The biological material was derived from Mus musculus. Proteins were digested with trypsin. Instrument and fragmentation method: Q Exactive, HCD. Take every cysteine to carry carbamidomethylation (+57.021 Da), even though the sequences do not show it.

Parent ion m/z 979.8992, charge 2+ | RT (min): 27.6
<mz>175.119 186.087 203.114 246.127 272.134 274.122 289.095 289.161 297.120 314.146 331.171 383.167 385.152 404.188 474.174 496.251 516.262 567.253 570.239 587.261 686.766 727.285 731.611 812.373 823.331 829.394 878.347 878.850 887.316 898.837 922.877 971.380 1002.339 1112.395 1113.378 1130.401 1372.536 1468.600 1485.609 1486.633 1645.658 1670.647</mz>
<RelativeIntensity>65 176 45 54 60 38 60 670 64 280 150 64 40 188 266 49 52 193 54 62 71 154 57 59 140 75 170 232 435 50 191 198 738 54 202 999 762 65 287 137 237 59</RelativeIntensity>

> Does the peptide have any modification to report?
Yes. Modification list: a diglycine remnant of ubiquitin on K6.

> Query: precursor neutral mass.
1957.784 Da [(m/z − 1.00728) × 2].

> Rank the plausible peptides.
1) ANQCLK[+114.0429]QDCCYDNR: 99%

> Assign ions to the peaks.
175.12 is y1+, 186.09 is b2+, 246.13 is internal CL-CO, 272.13 is y2-NH3+, 274.12 is internal CL, 289.10 is internal QC, 289.16 is y2+, 297.12 is b3-NH3+, 314.15 is b3+, 404.19 is y3+, 474.17 is b4+, 516.26 is internal CLK[+114.0429], 567.25 is y4+, 570.24 is b5-NH3+, 587.26 is b5+, 686.77 is y9++, 727.29 is y5+, 812.37 is b6-NH3+, 823.33 is y11++, 829.39 is b6+, 878.35 is y12-H2O++, 878.85 is y12-NH3++, 887.32 is y6+, 971.38 is prec-NH3++, 1002.34 is y7+, 1112.40 is y8-H2O+, 1113.38 is y8-NH3+, 1130.40 is y8+, 1372.54 is y9+, 1468.60 is y10-NH3+, 1485.61 is y10+, 1645.66 is y11+, 1670.65 is b12+

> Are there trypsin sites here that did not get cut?
It has none.

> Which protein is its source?
2'-5'-oligoadenylate synthase-like protein 1 (Oasl1, Q8VI94), residues 322 to 335.

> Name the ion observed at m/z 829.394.
The peak at m/z 829.394 belongs to b6+, i.e. the first 6 residues (ANQCLK), charge 1+.